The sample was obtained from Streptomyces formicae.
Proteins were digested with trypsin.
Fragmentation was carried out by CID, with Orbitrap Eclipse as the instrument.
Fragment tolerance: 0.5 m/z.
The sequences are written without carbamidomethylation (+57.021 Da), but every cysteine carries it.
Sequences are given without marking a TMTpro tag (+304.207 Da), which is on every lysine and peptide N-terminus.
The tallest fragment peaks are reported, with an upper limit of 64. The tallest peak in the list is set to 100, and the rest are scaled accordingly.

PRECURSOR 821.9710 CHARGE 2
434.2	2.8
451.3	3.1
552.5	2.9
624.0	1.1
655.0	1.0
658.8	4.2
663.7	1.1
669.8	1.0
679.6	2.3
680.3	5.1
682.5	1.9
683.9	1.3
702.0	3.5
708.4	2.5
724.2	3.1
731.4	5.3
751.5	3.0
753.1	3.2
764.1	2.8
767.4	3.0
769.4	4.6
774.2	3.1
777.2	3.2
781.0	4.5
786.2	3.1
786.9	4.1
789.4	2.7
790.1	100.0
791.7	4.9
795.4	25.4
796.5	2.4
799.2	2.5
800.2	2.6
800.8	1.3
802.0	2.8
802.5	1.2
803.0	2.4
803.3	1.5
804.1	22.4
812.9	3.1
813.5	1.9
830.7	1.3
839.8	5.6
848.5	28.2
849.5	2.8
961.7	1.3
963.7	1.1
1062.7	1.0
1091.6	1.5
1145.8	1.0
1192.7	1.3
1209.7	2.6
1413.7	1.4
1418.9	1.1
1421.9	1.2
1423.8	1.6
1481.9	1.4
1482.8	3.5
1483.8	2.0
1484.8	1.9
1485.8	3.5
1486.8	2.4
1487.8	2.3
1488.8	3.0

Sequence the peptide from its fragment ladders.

Neutral precursor mass: 1641.927 Da, from m/z 821.9710 at charge 2+.

y ladder (C-terminus first), start = water + proton (19.018):
y1 451.3: +432.3 = K(+304.21)
y2 552.5: +101.2 = T
y3 680.3: +127.8 = Q
y4 751.5: +71.2 = A
y5 848.5: +97.0 = P
y? 1209.7: +361.2 = a gap (residues unknown)
Difference between MH+ and the last y ion: 433.2 = E with the terminal +304.21

Here is the b series, read from the N-terminus and starting from a proton (1.007):
b1 434.2: +433.2 = E with the terminal +304.21
b? 795.4: +361.2 = a gap (residues unknown)
b? 1091.6: +296.2 = a gap (residues unknown)
From the last b ion to the whole peptide (MH+, less water): 533.3 = a gap that fits K(+304.21) + T (order open)

These steps get as far as E(361.2 Da)PAQTK, leaving the gaps open.

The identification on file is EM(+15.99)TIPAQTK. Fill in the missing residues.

The gap of 361.2 is M(+15.99)TI, calculated 361.167.
Its calculated mass is 1641.926 Da, and the precursor gives 1641.927.

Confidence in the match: 99%
Fragment annotation: 451.3 is y1, 552.5 is y2, 680.3 is y3, 751.5 is y4, 848.5 is y5, 1209.7 is y8, 434.2 is b1, 795.4 is b4, 1091.6 is b7, 767.4 is a4, 796.5 is b4 13C, 849.5 is y5 13C